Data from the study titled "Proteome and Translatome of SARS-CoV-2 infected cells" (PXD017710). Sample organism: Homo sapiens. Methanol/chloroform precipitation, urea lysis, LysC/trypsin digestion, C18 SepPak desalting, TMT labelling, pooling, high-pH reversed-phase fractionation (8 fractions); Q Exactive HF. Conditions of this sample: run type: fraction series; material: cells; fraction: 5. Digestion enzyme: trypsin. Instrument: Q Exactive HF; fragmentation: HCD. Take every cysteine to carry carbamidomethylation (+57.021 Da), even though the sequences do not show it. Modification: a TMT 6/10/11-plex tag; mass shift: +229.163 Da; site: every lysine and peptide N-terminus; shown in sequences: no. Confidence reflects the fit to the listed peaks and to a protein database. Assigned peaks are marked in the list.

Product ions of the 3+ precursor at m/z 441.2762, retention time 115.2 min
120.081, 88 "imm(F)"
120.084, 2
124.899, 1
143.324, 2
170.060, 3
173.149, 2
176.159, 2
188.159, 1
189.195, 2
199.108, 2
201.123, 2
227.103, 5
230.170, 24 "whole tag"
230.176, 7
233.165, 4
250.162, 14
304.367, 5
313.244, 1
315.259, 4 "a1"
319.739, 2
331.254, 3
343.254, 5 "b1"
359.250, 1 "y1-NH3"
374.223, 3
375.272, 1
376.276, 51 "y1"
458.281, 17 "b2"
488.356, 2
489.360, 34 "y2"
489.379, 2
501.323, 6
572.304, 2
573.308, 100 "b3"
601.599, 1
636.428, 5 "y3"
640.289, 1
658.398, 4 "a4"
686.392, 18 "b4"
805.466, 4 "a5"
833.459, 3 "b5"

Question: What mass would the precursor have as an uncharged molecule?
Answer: It comes to 1320.807 Da, via (m/z − 1.00728) × 3.

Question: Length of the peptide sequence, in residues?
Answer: 7 residues long.

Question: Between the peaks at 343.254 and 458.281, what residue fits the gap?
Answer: The separation is 115.027, consistent with aspartate (D) at residue mass 115.027.

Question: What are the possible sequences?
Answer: LDDLFLK [99%]

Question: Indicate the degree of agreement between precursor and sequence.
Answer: Calculated m/z 441.2759 implies an error of +0.7 ppm.

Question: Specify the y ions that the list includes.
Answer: y1, y2 and y3.

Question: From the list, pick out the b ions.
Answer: b1, b2, b3, b4 and b5.